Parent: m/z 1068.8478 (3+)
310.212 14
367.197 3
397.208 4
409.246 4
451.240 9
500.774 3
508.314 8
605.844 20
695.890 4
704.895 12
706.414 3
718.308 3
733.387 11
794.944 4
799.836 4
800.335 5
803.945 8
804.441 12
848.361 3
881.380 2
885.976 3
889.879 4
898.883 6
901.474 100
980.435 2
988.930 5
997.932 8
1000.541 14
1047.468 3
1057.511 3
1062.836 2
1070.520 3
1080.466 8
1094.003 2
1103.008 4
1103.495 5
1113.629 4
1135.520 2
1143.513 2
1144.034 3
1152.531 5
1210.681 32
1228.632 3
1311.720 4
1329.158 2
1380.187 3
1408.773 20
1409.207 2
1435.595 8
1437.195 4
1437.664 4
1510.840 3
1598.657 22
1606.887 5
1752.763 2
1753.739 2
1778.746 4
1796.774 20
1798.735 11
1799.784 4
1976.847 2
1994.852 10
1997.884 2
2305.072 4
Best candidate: ASSSGGTDSSSRPEEYPTPTPIVPAPSSLSSR [90%]
Modifications: none
Theoretical neutral mass: 3203.5218 Da
Precursor error: -0.1 ppm
Explained intensity: 85%
Bonds covered: 12 of 31
Species: Myxococcus xanthus
Measured neutral mass: 3203.522 Da
Peaks accounted for:
| m/z | ion |
|---|---|
| 901.474 | y9 |
| 1210.681 | y12 |
| 1598.657 | b16 |
| 1796.774 | b18 |
| 605.844 | y12^2+ |
| 1408.773 | y14 |
| 1000.541 | y10 |
| 310.212 | int. PIV |
| 704.895 | y14^2+ |
| 804.441 | y16^2+ 13C |
| 733.387 | y7 |
| 1994.852 | b20 |
| 451.240 | y9^2+ |
| 997.932 | b20^2+ |
| 1435.595 | b15 |
| 1080.466 | b12 |
| 508.314 | int. PTPIV |
| 803.945 | y16^2+ |
| 898.883 | b18^2+ |
| 800.335 | b16^2+ 13C |
| 1152.531 | b23^2+ |
| 1606.887 | y16 |
| 988.930 | b20-H2O^2+ |
| 409.246 | int. PTPI |
| 1311.720 | y13 |
| 799.836 | b16^2+ |
| 397.208 | int. PTPT |
| 1103.008 | b22^2+ |
| 695.890 | y14-H2O^2+ |
| 1778.746 | b18-H2O |
| 794.944 | y16-H2O^2+ |
| 1113.629 | y11 |
| 889.879 | b18-H2O^2+ |
| 1144.034 | b23-NH3^2+ |
| 367.197 | y7^2+ |
| 500.774 | y10^2+ |
| 718.308 | b15^2+ |
| 848.361 | b17^2+ |
| 1094.003 | b22-H2O^2+ |
| 1976.847 | b20-H2O |
| 1062.836 | precursor-H2O^3+ |
| 1329.158 | y25^2+ |

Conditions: The sample originates from Myxococcus xanthus DK 1622. The digestion used trypsin. Instrument: Orbitrap Exploris 480; fragmentation: HCD.